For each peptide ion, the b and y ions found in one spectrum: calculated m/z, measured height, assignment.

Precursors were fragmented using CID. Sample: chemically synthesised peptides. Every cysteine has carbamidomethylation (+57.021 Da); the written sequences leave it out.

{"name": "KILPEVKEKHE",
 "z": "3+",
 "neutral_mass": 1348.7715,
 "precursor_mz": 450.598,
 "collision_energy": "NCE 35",
 "mz_array": [148.060,226.665,242.186,285.119,335.680,355.270,385.214,404.768,413.214,469.289,498.261,533.337,542.257,554.803,581.366,601.866,611.346,670.352,680.434],
 "intensity_array": [5,3,1,21,9,2,100,3,4,2,17,19,5,32,23,8,33,3,2],
 "ion": ["y1","b4++","b2","y2","y5++","b3","y6++","b7++","y3","b8++","y8++","b9++","y4","y9++","b5","b10++","y10++","y5","b6"]}

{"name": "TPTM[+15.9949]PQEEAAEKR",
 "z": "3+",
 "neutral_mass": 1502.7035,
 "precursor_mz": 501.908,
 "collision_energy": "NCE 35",
 "mz_array": [175.119,199.108,252.150,287.669,303.214,352.190,416.712,432.257,447.191,480.741,529.267,544.244,574.331,602.785,653.309,672.302,701.835,703.373,801.345,832.416,930.387,1057.527],
 "intensity_array": [3,10,3,19,14,7,2,7,24,76,100,2,15,20,54,5,10,7,5,3,5,3],
 "ion": ["y1","b2","y4++","y5++","y2","y6++","y7++","y3","b4","y8++","y9++","b5","y5","y10++","y11++","b6","y12++","y6","b7","y7","b8","y9"]}

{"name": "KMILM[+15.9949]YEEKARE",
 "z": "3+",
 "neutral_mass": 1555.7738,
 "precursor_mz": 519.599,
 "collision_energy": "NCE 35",
 "mz_array": [243.659,252.150,304.162,316.672,373.227,375.199,462.725,486.311,503.294,536.242,592.784,632.336,633.346,649.326,705.368,714.847,761.379,796.410,924.442,925.452,1054.495],
 "intensity_array": [5,1,1,5,1,6,3,2,5,4,10,4,3,48,24,100,2,3,2,4,1],
 "ion": ["b4++","y4++","y2","y5++","b3","y3","y7++","b4","y4","y8++","y9++","y5","b5","y10++","b11++","y11++","y6","b6","y7","b7","b8"]}

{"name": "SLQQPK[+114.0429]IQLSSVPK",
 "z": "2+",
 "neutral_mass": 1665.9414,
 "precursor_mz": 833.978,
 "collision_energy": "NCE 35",
 "mz_array": [244.166,329.182,343.234,379.724,430.266,457.241,517.298,519.291,554.293,557.335,605.861,619.349,630.382,669.891,733.920,758.441,760.925,790.462,796.431,871.525,909.515,1037.574,1113.663,1150.658,1210.715,1237.690,1324.722,1338.774,1423.790,1520.843],
 "intensity_array": [6,4,2,1,3,9,10,1,2,2,45,1,8,4,12,17,2,3,5,9,8,3,3,6,100,2,3,10,19,2],
 "ion": ["y2","b3","y3","y7++","y4","b4","y5","b8++","b5","y9++","y10++","b10++","y6","y11++","y12++","y7","b13++","y13++","b6","y8","b7","b8","y9","b9","y10","b10","b11","y11","b12","b13"]}

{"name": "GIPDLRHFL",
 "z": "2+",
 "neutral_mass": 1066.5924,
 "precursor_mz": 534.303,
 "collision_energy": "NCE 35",
 "mz_array": [279.170,343.211,449.251,468.756,685.414,789.437,897.494],
 "intensity_array": [2,2,100,8,3,2,7],
 "ion": ["y2","y5++","y7++","b8++","y5","b7","y7"]}

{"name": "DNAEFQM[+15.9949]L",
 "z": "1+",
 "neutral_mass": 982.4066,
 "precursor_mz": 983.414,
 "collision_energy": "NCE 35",
 "mz_array": [279.137,407.196,430.157,554.264,577.225,683.307,705.284,754.344,852.319,868.387],
 "intensity_array": [2,26,5,52,16,17,41,27,100,6],
 "ion": ["y2","y3","b4","y4","b5","y5","b6","y6","b7","y7"]}

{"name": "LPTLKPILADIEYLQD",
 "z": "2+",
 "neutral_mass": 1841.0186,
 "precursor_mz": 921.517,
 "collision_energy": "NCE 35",
 "mz_array": [262.103,312.192,375.187,425.276,531.832,538.251,553.371,588.374,650.424,652.895,667.293,709.382,734.427,763.508,765.924,780.377,790.969,816.448,854.998,864.975,876.592,895.404,947.629,966.441,1062.656,1079.526,1175.740,1192.610,1289.662,1304.782,1417.757,1467.846,1530.841,1580.930,1631.889],
 "intensity_array": [4,2,12,5,4,17,21,6,14,23,11,7,57,33,5,14,41,7,100,16,30,25,23,6,24,7,33,4,18,44,5,31,1,35,1],
 "ion": ["y2","b3","y3","b4","b10++","y4","b5","b11++","b6","b12++","y5","y12++","b13++","b7","y13++","y6","b14++","y14++","b15++","y15++","b8","y7","b9","y8","b10","y9","b11","y10","y11","b12","y12","b13","y13","b14","y14"]}

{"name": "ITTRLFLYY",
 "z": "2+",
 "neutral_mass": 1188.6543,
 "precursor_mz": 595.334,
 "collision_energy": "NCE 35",
 "mz_array": [182.081,215.139,345.145,423.266,458.229,472.288,504.797,585.372,605.297,718.381,732.440,845.524,874.482,975.530,1008.588,1076.578],
 "intensity_array": [13,2,59,2,12,7,47,10,5,2,39,100,1,12,76,2],
 "ion": ["y1","b2","y2","b7++","y3","b4","b8++","b5","y4","y5","b6","b7","y6","y7","b8","y8"]}

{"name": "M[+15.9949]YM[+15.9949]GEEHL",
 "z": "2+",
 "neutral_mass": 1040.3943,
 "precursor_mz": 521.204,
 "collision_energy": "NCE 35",
 "mz_array": [269.161,311.106,366.155,398.203,447.687,455.657,458.141,515.163,527.246,584.267,644.205,731.303,773.248,894.366,910.307],
 "intensity_array": [14,32,7,27,13,55,39,2,4,91,14,100,9,12,3],
 "ion": ["y2","b2","y6++","y3","y7++","b7++","b3","b4","y4","y5","b5","y6","b6","y7","b7"]}

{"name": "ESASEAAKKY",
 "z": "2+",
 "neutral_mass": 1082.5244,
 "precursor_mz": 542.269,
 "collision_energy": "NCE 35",
 "mz_array": [182.081,217.082,288.119,290.676,310.176,355.198,387.685,398.714,434.232,438.271,451.733,477.748,504.194,580.345,646.268,709.388,774.363,796.420,867.457,902.458],
 "intensity_array": [21,11,11,4,46,11,11,32,68,39,50,100,39,39,18,36,18,36,11,36],
 "ion": ["y1","b2","b3","y5++","y2","y6++","b8++","y7++","y8++","y3","b9++","y9++","b5","y5","b7","y6","b8","y7","y8","b9"]}

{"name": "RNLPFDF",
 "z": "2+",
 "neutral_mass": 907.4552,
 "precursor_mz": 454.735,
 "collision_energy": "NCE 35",
 "mz_array": [166.086,241.148,271.151,281.113,372.195,384.235,428.182,481.288,525.234,628.357,638.318,743.383],
 "intensity_array": [36,2,2,28,26,46,2,3,43,42,2,100],
 "ion": ["y1","b4++","b2","y2","b6++","b3","y3","b4","y4","b5","y5","b6"]}

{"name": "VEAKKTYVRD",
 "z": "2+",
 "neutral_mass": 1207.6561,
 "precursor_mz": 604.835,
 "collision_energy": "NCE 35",
 "mz_array": [229.118,290.146,300.155,329.200,389.214,391.214,428.250,455.261,490.780,538.317,552.278,555.301,556.345,653.325,657.393,781.420,820.456,909.515,919.525,980.552],
 "intensity_array": [11,5,7,2,5,7,6,10,100,52,19,10,10,74,7,83,3,10,4,12],
 "ion": ["b2","y2","b3","b6++","y3","y6++","b4","y7++","y8++","b9++","y4","y9++","b5","y5","b6","y6","b7","y7","b8","y8"]}

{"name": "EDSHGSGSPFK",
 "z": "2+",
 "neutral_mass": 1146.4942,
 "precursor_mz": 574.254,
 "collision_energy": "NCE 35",
 "mz_array": [245.077,294.181,391.234,408.704,427.667,452.220,469.168,478.266,501.202,509.733,526.189,535.287,613.221,622.320,670.243,679.341,757.275,816.400,903.432,1001.396],
 "intensity_array": [3,4,19,33,1,100,12,5,2,19,7,13,4,16,4,69,11,8,5,16],
 "ion": ["b2","y2","y3","y8++","b9++","y9++","b4","y4","b10++","y10++","b5","y5","b6","y6","b7","y7","b8","y8","y9","b10"]}

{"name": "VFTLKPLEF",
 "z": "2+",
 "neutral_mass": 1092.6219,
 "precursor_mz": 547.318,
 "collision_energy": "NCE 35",
 "mz_array": [166.086,247.144,295.129,348.192,400.257,424.250,461.276,464.779,497.784,505.266,589.371,633.361,746.445,799.508,847.492,928.550,994.561],
 "intensity_array": [19,32,4,13,3,6,16,28,4,62,18,18,17,12,100,57,2],
 "ion": ["y1","b2","y2","b3","b7++","y7++","b4","b8++","y8++","y4","b5","y5","y6","b7","y7","b8","y8"]}